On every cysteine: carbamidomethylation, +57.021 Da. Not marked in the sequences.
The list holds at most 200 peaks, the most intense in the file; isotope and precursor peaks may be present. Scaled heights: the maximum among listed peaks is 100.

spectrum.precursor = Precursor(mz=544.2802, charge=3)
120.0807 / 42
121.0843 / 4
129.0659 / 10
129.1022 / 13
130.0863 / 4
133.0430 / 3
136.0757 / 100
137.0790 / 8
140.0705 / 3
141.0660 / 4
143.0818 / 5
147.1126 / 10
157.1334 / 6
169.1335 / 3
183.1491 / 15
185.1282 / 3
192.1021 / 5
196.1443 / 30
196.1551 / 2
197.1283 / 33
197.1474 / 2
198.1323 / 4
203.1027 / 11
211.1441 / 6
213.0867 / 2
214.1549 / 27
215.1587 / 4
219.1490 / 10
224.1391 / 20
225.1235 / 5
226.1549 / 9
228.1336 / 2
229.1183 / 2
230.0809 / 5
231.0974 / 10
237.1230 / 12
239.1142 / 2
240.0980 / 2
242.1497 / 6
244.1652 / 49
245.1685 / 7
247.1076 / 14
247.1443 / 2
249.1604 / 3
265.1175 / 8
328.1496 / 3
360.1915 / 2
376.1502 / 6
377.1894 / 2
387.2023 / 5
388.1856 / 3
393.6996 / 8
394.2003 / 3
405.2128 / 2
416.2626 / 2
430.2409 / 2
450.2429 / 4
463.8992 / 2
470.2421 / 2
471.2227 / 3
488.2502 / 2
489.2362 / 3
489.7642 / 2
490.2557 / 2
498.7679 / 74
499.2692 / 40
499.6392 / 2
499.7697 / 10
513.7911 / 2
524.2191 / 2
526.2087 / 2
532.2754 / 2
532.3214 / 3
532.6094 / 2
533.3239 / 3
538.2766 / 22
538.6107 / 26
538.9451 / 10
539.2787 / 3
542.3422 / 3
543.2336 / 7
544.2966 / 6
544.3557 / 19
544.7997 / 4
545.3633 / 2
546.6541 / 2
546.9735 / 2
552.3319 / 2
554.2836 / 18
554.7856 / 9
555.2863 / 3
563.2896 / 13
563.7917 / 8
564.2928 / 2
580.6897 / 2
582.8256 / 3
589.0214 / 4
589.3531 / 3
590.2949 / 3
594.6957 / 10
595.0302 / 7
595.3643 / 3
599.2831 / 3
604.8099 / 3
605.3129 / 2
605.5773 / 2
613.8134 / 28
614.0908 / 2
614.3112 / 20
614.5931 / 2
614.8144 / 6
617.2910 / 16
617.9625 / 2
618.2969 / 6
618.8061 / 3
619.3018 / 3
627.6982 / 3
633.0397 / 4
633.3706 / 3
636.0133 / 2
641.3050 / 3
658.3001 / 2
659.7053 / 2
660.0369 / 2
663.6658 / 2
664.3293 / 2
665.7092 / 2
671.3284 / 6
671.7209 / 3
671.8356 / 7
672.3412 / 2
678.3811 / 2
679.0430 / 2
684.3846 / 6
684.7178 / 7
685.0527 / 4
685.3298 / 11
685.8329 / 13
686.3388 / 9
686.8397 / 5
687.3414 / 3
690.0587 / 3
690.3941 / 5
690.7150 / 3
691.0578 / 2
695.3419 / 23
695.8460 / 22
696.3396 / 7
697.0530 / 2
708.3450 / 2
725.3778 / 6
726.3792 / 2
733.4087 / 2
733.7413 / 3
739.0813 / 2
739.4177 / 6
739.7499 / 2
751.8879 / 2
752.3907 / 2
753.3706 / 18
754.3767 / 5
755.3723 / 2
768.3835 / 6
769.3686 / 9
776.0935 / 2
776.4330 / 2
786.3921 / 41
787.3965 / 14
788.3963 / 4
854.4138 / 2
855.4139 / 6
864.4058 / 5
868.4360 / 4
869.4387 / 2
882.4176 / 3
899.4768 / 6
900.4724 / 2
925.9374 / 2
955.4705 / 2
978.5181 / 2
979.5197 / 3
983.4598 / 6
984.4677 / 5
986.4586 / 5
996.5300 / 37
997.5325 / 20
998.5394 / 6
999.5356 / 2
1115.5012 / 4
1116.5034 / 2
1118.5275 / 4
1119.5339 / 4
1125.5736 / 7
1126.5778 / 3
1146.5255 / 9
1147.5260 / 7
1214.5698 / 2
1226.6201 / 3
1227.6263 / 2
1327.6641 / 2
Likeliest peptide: QLYTEPLPRCEPK 0.99
Calculated mass: 1629.8185 Da
Bond coverage: 9 of 12
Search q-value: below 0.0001
Interpreted peaks: y1 147.1126, y2 244.1652, y6 786.3921, y6²⁺ 393.6996, y7 899.4768, y7²⁺ 450.2429, y8 996.5300, y8²⁺ 498.7679, y9 1125.5736, y9²⁺ 563.2896, y10 1226.6201, y10²⁺ 613.8134, y11²⁺ 695.3419, y11³⁺ 463.8992, y12²⁺ 751.8879, b2 242.1497, b3 405.2128, y1-H2O 129.1022, y1-NH3 130.0863, y2-H2O 226.1549, y5-H2O 671.3284, y6-H2O 768.3835, y6-NH3 769.3686, y8-H2O 978.5181, y8-H2O²⁺ 489.7642, y8-NH3²⁺ 490.2557, y9-H2O²⁺ 554.2836, y10-H2O²⁺ 604.8099, b2-H2O 224.1391, b2-NH3 225.1235, b3-H2O 387.2023, b3-NH3 388.1856, b4-H2O 488.2502, b4-NH3 489.2362, b5-H2O 617.2910, b11-H2O²⁺ 685.3298, a2 214.1549, prec-H2O³⁺ 538.2766, int PL-CO 183.1491, int TE-CO 203.1027, int PL 211.1441, int TE-H2O 213.0867, int TE 231.0974, int YT-CO 237.1230, int YT-H2O 247.1076, int YT 265.1175, int TEP 328.1496, int PRCE 543.2336, int PLPRCE 753.3706, Imm-C(cam) 133.0430, Imm-Y 136.0757, Imm-Y iso1 137.0790, a2 iso1 215.1587, y2 iso1 245.1685, y6²⁺ iso1 394.2003, y8²⁺ iso1 499.2692, y8²⁺ iso2 499.7697, prec-H2O³⁺ iso1 538.6107, prec-H2O³⁺ iso2 538.9451, prec-H2O³⁺ iso3 539.2787, y9-H2O²⁺ iso1 554.7856, y9-H2O²⁺ iso2 555.2863, y9²⁺ iso1 563.7917, y9²⁺ iso2 564.2928, y10-H2O²⁺ iso1 605.3129, y10²⁺ iso1 614.3112, y10²⁺ iso2 614.8144, b5-H2O iso1 618.2969, b5-H2O iso2 619.3018, b11-H2O²⁺ iso1 685.8329, b11-H2O²⁺ iso2 686.3388, b11-H2O²⁺ iso3 686.8397, y11²⁺ iso1 695.8460, y12²⁺ iso1 752.3907, int PLPRCE iso1 754.3767, y6 iso1 787.3965, y6 iso2 788.3963, y7 iso1 900.4724, y8 iso1 997.5325, y8 iso2 998.5394, y8 iso3 999.5356, y9 iso1 1126.5778, y10 iso1 1227.6263

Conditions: The sample was prepared from Trichoplusia ni. Proteolytic enzyme: trypsin. Mass spectrometer Orbitrap Exploris 480, fragmentation HCD.